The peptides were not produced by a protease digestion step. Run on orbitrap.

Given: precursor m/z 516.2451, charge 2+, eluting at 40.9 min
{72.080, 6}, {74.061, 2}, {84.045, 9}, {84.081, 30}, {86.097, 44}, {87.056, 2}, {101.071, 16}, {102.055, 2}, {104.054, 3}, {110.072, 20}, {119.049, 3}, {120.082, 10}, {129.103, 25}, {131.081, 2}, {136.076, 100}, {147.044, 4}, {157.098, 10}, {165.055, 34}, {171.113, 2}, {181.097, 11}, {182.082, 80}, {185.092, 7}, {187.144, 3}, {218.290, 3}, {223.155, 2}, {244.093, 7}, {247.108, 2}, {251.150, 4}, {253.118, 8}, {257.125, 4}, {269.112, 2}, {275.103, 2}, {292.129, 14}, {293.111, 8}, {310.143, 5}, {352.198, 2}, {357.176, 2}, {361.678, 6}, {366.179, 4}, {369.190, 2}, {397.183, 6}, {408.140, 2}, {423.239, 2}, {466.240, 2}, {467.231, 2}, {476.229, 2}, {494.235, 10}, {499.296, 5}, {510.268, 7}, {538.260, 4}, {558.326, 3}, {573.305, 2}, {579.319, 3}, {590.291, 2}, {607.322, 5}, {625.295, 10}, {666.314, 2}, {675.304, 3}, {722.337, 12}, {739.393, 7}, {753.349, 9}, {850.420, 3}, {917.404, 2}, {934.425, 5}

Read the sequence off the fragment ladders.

The uncharged mass of the precursor at m/z 516.2451 (2+) is 1030.476 Da.

Here is the y series, read from the C-terminus and starting from water plus a proton (19.018):
y1 182.082: +163.064 = Y
y2 310.143: +128.061 = Q
y4 538.260: +228.117 = maybe D + L/I, or E + V; order not shown
y5 675.304: +137.044 = H
y ion 934.425: +259.121 = maybe C + R, or K + M; order not shown
Last y ion to whole peptide (MH+): 97.06 = P

The b-ion series, read from the N-terminus, with a start of 1.007 (one proton):
b2 185.092: +184.085 = maybe P + S; order not shown
b4 357.176: +172.084 = maybe A + T; order not shown
b5 494.235: +137.059 = H
b6 607.322: +113.087 = L/I
b7 722.337: +115.015 = D
From: last b ion; to: whole peptide (MH+ - H2O); difference: 291.14 = maybe Q + Y; order not shown

From b 185.092, y 934.425 and the neutral mass: 87.03 = S

That gives PS[172.084 Da]HLDQY; these steps do not settle the rest. Leu and Ile weigh the same, so both are written L.

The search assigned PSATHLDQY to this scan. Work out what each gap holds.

AT weighs 172.085, for the gap of 172.084.
The whole peptide comes to 1030.472 Da, against 1030.476 measured.

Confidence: confident, 99%
Labelled peaks: 182.082 -> y1 | 310.143 -> y2 | 538.260 -> y4 | 675.304 -> y5 | 934.425 -> y8 | 185.092 -> b2 | 357.176 -> b4 | 494.235 -> b5 | 607.322 -> b6 | 722.337 -> b7 | 361.678 -> b7++ | 850.420 -> b8 | 292.129 -> y2-H2O | 293.111 -> y2-NH3 | 408.140 -> y3-NH3 | 917.404 -> y8-NH3 | 476.229 -> b5-H2O | 157.098 -> a2 | 466.240 -> a5 | 223.155 -> int(HL-CO) | 244.093 -> int(DQ) | 251.150 -> int(HL) | 352.198 -> int(THL) | 366.179 -> int(HLD) | 397.183 -> int(SATH) | 423.239 -> int(ATHL) | 74.061 -> imm. T | 84.045 -> imm. Q-NH3 | 86.097 -> imm. L/I | 101.071 -> imm. Q | 110.072 -> imm. H | 136.076 -> imm. Y